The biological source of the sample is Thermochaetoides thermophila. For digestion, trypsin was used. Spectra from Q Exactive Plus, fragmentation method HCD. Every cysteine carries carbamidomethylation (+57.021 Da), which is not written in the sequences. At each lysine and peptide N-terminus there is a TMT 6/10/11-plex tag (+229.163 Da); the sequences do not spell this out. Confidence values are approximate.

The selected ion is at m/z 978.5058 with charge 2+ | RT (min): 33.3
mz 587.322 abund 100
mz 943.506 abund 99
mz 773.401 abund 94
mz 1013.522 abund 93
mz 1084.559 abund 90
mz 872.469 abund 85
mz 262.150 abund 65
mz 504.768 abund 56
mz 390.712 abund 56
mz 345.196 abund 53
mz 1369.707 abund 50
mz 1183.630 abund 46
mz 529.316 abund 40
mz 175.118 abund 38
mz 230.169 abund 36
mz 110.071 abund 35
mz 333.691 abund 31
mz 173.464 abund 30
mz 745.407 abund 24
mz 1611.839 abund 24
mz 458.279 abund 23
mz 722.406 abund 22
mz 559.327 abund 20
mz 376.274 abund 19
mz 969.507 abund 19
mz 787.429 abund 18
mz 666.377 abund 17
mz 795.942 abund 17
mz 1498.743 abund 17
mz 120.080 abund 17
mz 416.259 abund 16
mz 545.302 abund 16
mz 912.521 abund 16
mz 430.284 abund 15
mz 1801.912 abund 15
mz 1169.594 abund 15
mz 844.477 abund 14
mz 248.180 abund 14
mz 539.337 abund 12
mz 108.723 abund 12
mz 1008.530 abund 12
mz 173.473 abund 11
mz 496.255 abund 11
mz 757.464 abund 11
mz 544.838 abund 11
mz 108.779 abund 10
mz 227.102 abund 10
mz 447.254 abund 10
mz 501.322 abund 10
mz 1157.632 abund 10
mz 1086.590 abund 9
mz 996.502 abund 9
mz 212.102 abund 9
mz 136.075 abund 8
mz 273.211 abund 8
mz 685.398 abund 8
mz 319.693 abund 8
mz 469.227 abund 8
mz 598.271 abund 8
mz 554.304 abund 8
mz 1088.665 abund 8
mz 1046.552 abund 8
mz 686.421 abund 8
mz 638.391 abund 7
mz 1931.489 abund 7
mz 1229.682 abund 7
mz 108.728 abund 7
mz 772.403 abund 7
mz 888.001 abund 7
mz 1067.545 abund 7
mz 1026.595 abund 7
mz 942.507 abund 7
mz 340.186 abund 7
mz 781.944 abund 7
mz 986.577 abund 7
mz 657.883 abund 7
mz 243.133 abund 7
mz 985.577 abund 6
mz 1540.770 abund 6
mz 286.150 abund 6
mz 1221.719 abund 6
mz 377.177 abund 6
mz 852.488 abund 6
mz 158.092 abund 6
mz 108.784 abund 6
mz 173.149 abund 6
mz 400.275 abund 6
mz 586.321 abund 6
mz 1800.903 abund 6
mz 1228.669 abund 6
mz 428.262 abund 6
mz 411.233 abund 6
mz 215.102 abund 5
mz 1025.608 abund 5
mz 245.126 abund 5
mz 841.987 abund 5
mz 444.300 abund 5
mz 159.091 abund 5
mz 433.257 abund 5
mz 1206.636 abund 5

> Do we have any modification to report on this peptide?
None to report.

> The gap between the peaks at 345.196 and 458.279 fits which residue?
The observed gap, 113.083, agrees with the residue mass of leucine or isoleucine (L/I), 113.084.

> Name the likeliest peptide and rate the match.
{"DLEWVAPELEELQR": "90%"}

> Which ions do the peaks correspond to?
158.092 y1-NH3; 159.091 immonium W; 175.118 y1; 227.102 internal PE; 230.169 cleaved tag; 243.133 internal LE; 286.150 y2-NH3; 340.186 internal PEL; 345.196 b1; 416.259 y3; 430.284 a2; 458.279 b2; 469.227 internal PELE; 545.302 y4; 559.327 a3; 587.322 b3; 598.271 internal PELEE; 745.407 a4; 773.401 b4; 787.429 y6; 844.477 a5; 872.469 b5; 943.506 b6; 969.507 precursor-H2O 2+; 996.502 y8-NH3; 1013.522 y8; 1084.559 y9; 1169.594 b8; 1183.630 y10; 1369.707 y11; 1498.743 y12; 1540.770 b11; 1611.839 y13